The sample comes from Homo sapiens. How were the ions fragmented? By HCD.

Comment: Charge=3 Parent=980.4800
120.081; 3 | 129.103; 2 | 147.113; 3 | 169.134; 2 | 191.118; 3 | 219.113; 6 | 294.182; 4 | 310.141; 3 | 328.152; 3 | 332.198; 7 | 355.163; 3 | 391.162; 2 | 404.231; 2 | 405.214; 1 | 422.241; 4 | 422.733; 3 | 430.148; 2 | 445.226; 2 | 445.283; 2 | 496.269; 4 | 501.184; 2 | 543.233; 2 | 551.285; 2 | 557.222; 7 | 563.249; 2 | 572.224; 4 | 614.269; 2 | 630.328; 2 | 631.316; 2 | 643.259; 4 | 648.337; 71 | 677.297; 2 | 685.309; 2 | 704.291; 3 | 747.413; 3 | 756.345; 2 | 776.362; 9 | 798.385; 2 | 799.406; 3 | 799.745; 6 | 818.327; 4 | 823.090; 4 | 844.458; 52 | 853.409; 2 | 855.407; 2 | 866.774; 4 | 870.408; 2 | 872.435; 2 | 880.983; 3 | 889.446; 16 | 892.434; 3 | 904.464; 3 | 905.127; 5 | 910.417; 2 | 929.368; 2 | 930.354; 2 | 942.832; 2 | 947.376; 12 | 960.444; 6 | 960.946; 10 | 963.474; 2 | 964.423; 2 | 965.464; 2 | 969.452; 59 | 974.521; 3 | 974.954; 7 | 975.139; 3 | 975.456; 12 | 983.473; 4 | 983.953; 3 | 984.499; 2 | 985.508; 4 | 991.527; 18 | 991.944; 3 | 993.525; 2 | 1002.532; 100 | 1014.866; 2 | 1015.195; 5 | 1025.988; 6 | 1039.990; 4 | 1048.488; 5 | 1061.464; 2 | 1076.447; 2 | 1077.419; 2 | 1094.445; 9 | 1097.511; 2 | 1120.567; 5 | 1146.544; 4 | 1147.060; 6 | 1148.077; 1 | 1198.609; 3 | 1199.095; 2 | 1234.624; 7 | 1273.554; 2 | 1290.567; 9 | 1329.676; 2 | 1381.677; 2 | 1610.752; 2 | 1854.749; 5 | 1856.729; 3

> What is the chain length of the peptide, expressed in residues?
26 residues.

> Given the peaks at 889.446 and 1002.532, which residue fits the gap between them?
The spacing of 113.086 matches leucine or isoleucine (L/I), whose residue mass is 113.084.

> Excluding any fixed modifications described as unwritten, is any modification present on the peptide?
Modifications to report: none.

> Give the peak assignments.
147.113 y1; 294.182 y2; 422.241 y3; 551.285 y4; 648.337 y5; 747.413 y6; 844.458 y7; 422.733 y7^2+; 991.527 y8; 496.269 y8^2+; 1120.567 y9; 1234.624 y10; 1381.677 y11; 1610.752 y14; 870.408 y15^2+; 969.452 y17^2+; 1025.988 y18^2+; 563.249 b5; 677.297 b6; 776.362 b7; 889.446 b8; 445.226 b8^2+; 1002.532 b9; 1329.676 b12; 853.409 b16^2+; 974.954 b18^2+; 1048.488 b19^2+; 1146.544 b21^2+; 129.103 y1-H2O; 404.231 y3-H2O; 405.214 y3-NH3; 630.328 y5-H2O; 631.316 y5-NH3; 960.444 y17-H2O^2+; 960.946 y17-NH3^2+; 985.508 b9-NH3; 310.141 int. PTE-H2O; 328.152 int. PTE; 355.163 int. PEQ; 391.162 int. FNE; 557.222 int. PTEGGD; 120.081 F immonium; 975.456 b18^2+ isotope

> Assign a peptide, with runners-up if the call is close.
* KSSEMNVLIPTEGGDFNEFPVPEQFK - 99%

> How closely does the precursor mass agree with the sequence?
Against the calculated m/z of 980.4759, the error is +4.2 ppm.